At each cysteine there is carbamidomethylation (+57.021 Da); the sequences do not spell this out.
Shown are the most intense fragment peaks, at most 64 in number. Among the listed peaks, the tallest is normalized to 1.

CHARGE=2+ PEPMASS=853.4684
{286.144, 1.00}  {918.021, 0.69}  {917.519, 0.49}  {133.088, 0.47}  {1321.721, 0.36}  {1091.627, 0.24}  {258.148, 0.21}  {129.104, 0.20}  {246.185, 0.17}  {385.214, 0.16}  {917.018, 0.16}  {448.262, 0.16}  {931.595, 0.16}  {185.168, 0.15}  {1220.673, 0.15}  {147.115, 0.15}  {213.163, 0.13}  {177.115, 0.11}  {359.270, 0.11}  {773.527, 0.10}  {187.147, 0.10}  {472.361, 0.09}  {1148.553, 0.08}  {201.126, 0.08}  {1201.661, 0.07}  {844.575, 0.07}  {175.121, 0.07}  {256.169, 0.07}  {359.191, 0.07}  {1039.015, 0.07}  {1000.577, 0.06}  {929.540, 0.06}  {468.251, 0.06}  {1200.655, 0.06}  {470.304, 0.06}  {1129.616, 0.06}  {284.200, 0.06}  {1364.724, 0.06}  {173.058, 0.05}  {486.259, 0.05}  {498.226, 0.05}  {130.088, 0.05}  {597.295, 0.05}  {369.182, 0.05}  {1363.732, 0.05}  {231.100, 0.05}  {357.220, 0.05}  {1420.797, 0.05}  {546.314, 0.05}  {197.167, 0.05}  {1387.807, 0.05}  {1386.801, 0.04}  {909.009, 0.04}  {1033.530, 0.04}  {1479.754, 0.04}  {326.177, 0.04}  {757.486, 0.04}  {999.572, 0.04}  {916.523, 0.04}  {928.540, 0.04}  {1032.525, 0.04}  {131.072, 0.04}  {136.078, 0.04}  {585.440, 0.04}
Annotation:
ion	m/z
y1-H2O	129.104
y1-NH3	130.088
y1	147.115
b2	173.058
int LV-CO	185.168
int VT	201.126
int LV	213.163
int TE	231.100
y2	246.185
a3	258.148
b3	286.144
a4	357.220
y3	359.270
b4	385.214
b5-H2O	468.251
b5	486.259
y10²⁺	546.314
y5	585.440
b6-H2O	597.295
y7	773.527
y9	931.595
y10	1091.627
y11	1220.673
y12	1321.721
y13	1420.797
Leading candidate: DGLVTECSASTLLIVK
Confidence in the match: 99%
Other candidates: nothing close
Modified residues: only the fixed ones; Elemental formula: C73H128N18O26S; Monoisotopic mass: 1704.8968 Da; Bonds covered: 11 of 15; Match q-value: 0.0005; Protein: D-alanine aminotransferase (dat, A0A1D2L7U6); Position in protein: 172-187; Stretches of unproven order: D1-G2, S8-A9, S10-T11

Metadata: Recorded for this sample: material: bacterial cells; medium: meat simulation medium; time: exponential growth phase. Protease: trypsin. Mass spectrometer Q Exactive HF-X, fragmentation HCD.